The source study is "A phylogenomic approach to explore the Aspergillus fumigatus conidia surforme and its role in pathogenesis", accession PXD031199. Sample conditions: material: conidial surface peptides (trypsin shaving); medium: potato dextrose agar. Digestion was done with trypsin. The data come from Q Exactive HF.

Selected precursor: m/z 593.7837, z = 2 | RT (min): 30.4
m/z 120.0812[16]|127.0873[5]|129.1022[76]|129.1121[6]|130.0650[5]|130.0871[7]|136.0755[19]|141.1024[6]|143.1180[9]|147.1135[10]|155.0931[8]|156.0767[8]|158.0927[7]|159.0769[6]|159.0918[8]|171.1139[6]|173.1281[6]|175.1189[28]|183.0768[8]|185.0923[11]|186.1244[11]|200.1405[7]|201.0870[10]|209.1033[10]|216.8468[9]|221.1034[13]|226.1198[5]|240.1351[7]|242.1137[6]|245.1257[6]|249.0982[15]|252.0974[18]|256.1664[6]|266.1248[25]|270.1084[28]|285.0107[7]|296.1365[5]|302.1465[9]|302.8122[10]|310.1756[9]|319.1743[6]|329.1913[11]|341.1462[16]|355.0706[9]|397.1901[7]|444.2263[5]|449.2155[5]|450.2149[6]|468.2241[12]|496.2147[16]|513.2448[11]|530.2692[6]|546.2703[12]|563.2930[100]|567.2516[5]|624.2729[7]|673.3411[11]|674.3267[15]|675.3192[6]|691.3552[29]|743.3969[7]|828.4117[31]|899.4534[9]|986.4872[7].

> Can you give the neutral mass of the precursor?
Result 1185.553 Da; calc: (m/z − 1.00728) × 2.

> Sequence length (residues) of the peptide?
Length: 11 residues.

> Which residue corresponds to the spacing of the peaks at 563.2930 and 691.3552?
The gap amounts to 128.0622; the matching residue is glutamine (Q) at residue mass 128.0586.

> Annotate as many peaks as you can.
175.1189 is y1, 319.1743 is y3, 563.2930 is y5, 691.3552 is y6, 828.4117 is y7, 899.4534 is y8, 986.4872 is y9, 201.0870 is b2, 496.2147 is b5, 624.2729 is b6, 158.0927 is y1-NH3, 245.1257 is y2-NH3, 302.1465 is y3-NH3, 449.2155 is y4-NH3, 546.2703 is y5-NH3, 673.3411 is y6-H2O, 674.3267 is y6-NH3, 183.0768 is b2-H2O, 270.1084 is b3-H2O, 341.1462 is b4-H2O, 468.2241 is a5, 159.0769 is int. SA, 209.1033 is int. AH, 226.1198 is int. QP, 266.1248 is int. HQ, 296.1365 is int. SAH, 120.0812 is imm(F), 129.1121 is imm(R)

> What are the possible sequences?
#1 [Acetyl]-ASSAHQPFGSR (99%)